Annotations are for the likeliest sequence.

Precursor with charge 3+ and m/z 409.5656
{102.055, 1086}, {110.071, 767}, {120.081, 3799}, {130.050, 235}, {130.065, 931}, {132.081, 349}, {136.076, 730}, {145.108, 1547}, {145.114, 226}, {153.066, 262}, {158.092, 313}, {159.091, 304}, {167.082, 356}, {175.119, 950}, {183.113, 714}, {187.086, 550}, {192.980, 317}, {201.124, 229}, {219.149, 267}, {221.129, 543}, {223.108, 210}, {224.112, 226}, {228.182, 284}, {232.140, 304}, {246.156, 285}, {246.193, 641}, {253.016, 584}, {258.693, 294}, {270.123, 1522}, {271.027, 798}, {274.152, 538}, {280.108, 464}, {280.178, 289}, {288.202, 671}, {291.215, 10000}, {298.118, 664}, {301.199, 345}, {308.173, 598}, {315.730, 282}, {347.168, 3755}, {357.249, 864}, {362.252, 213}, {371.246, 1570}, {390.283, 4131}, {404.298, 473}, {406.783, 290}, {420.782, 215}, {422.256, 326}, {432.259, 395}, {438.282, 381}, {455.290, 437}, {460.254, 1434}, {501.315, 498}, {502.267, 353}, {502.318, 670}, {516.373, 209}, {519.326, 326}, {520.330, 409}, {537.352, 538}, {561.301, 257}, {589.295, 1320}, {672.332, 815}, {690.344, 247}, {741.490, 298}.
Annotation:
y_1: 291.215
y_2: 390.283
y_3: 537.352
b_1: 232.140
b_2: 347.168
b_3: 460.254
b_4: 589.295
b_5: 690.344
y_3-NH3: 520.330
b_5-H2O: 672.332
a_3: 432.259
a_4: 561.301
Imm-E: 102.055
Imm-F: 120.081
tag ion: 145.108
Sequence: [+144.1021]-SDLETFVK[+144.1021] (99%)
Chemical formula: C50[13C]6H91N11[15N]2O17
Calculated monoisotopic mass: 1225.6798 Da
Error: -3.9 ppm
Intensity explained: 56%
Bonds covered: 7 of 7

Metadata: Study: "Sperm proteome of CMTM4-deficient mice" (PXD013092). Sample organism: Mus musculus. Experimental condition: material: sperm; itraq mix: Cmtm4 knockout and wild type. Cleavage enzyme: trypsin. Instrument for these spectra: Q Exactive.